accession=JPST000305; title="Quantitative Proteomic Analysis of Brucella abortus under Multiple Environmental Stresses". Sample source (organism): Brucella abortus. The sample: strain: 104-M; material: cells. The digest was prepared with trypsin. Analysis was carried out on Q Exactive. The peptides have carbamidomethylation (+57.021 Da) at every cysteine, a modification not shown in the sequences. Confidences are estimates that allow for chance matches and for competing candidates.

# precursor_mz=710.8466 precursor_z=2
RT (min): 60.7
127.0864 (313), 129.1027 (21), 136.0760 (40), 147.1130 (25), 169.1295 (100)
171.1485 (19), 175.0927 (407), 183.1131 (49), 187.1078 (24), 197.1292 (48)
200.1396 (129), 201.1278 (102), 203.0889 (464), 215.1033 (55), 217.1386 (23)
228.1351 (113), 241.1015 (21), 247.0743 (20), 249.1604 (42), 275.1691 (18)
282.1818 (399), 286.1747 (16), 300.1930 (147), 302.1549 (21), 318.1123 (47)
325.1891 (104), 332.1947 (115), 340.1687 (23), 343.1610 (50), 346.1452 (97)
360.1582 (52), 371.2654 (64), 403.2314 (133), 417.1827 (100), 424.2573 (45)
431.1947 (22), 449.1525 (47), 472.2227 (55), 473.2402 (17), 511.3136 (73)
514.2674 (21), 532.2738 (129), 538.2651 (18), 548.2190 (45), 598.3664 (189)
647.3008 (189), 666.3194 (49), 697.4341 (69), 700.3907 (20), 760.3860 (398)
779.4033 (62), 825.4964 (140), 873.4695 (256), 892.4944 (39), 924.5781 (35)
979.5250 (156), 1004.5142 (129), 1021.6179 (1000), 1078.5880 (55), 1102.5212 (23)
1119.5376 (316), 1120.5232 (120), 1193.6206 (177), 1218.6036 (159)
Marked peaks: y1-H2O+ (129.1027), y1+ (147.1130), a2+ (175.0927), internal-VD-CO (187.1078), b2+ (203.0889), internal-VD (215.1033), internal-DM (247.0743), y2+ (275.1691), b3+ (302.1549), y3+ (332.1947), internal-MVD (346.1452), internal-DMI (360.1582), y4+ (403.2314), b4+ (417.1827), internal-DMIL (473.2402), y5-H2O+ (514.2674), y5+ (532.2738), b5+ (548.2190), y6+ (647.3008), y12-H2O++ (666.3194), y7+ (760.3860), y8+ (873.4695), y9+ (1004.5142), y10-NH3+ (1102.5212), y10+ (1119.5376), y11+ (1218.6036)
ID: AMVDMILDEAGQK - very strong
Modified residues: none; Elemental formula: C59H101N15O21S2; Matched intensity: 44%; Cleavages seen: 11 of 12; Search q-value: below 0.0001; Protein match: 6-phosphogluconate dehydrogenase, decarboxylating (gnd, Q579X5); Protein positions: 250-262; Stretches of unproven order: A1-M2
Probably mixed in: LSVVPVQVPALAAR/2 at m/z 710.44, with b3+ (300.1930), y6+ (598.3664), y7+ (697.4341), y8+ (825.4964), y10+ (1021.6179)